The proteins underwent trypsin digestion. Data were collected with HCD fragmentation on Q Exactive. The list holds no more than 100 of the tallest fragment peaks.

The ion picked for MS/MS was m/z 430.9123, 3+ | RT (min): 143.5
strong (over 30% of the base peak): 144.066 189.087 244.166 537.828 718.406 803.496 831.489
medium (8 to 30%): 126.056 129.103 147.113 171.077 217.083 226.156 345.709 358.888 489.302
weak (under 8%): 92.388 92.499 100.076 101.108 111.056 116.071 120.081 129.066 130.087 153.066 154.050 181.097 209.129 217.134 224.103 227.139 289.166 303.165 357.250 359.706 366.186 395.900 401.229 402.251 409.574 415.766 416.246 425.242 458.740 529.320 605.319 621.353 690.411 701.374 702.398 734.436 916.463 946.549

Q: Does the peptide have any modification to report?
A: Negative.

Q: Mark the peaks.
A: 147.113 y1 +K; 244.166 y2 +P; 357.250 y3 +I; 415.766 y7^2; 489.302 y8^2 +F; 537.828 y9^2 +P; 358.888 y9^3; 217.083 b2 +DT; 129.103 y1-H2O; 130.087 y1-NH3; 226.156 y2-H2O; 227.139 y2-NH3; 529.320 y9-NH3^2; 916.463 b8-H2O; 458.740 b8-H2O^2; 189.087 a2; 401.229 int. PFR; 605.319 int. PFRGF; 718.406 int. PFRGFL; 101.108 imm(K); 120.081 imm(F)

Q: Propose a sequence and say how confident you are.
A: DTPFRGFLIPK - very strong, 99%